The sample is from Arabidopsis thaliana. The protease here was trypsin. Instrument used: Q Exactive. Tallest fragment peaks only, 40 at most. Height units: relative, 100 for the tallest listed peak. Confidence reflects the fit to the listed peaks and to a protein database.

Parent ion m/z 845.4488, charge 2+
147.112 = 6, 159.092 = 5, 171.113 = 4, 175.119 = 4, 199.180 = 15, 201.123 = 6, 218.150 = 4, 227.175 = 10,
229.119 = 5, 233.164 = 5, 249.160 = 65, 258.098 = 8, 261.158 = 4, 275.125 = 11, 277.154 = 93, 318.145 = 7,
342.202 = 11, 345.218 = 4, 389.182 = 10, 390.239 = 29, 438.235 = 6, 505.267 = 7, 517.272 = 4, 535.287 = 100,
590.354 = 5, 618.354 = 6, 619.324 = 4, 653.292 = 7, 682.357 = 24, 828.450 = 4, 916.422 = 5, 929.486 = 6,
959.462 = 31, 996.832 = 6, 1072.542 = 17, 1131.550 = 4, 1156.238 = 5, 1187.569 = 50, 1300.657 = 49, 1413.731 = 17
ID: YLIIDINYFPGYAK
ID confidence: almost certain, 99%
Precursor mass error: +1.0 ppm
Bond coverage: 10 of 13
Organism: Arabidopsis thaliana
Observed mass: 1688.883 Da
What each peak is: y1 = 147.112, internal-LI-CO = 199.180, y2-NH3 = 201.123, y2 = 218.150, internal-LI = 227.175, internal-ID = 229.119, a2 = 249.160, b2 = 277.154, internal-PGY = 318.145, internal-IID = 342.202, internal-PGYA = 389.182, b3 = 390.239, y4 = 438.235, y5 = 535.287, a5 = 590.354, b5 = 618.354, y6 = 682.357, b7-NH3 = 828.450, y8 = 959.462, y9 = 1072.542, y10 = 1187.569, y11 = 1300.657, y12 = 1413.731